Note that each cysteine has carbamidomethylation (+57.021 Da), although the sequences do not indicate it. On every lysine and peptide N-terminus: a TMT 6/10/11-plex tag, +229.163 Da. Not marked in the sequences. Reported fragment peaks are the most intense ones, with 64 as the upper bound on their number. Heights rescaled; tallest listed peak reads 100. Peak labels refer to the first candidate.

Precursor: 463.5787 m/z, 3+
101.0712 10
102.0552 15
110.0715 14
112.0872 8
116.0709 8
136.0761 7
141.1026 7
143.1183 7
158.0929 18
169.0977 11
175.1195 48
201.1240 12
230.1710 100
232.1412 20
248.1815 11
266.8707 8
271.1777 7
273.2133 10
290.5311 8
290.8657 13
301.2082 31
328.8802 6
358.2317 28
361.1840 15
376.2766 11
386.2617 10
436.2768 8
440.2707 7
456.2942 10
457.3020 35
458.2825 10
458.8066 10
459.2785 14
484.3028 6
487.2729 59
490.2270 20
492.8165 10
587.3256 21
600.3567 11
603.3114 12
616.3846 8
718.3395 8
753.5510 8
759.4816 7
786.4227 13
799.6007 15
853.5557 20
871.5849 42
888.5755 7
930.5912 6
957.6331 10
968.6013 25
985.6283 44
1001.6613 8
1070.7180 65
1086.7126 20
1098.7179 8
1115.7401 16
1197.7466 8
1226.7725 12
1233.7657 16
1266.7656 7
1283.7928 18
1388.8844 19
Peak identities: y1 (175.1195) | y2 (232.1412) | y3 (361.1840) | y4 (490.2270) | y5 (603.3114) | y6 (718.3395) | b1 (358.2317) | b2 (487.2729) | b3 (600.3567) | b5 (786.4227) | y1-NH3 (158.0929) | a2 (459.2785) | Imm-Q (101.0712) | Imm-E (102.0552) | Imm-R-NH3 (112.0872) | whole tag (230.1710)
Interpretation: QEIADIEEGR
Match confidence: firm, 99%
PTMs: only the fixed ones
Chemical formula: C55[13C]4H98N15[15N]O22
Theoretical neutral mass: 1387.7146 Da
Intensity explained: 37%
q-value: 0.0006
Taxon: Homo sapiens
Precursor neutral mass: 1387.714 Da
Stretches of unproven order: none

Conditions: Sample: Homo sapiens. Sample details: strain: iPSC line with NKX2-1 GFP and SFTPC tdTomato reporters; material: iPSC-derived alveolar epithelial type 2 cells; genotype: doxycycline-inducible KRAS G12D in AAVS1; extract: whole proteome; tmt mix: doxycycline vs vehicle. Peptides were produced with trypsin as the protease. The data come from Q Exactive HF-X. The peak lists were processed by MaxQuant, which moves fragments of known charge to their 1+ m/z.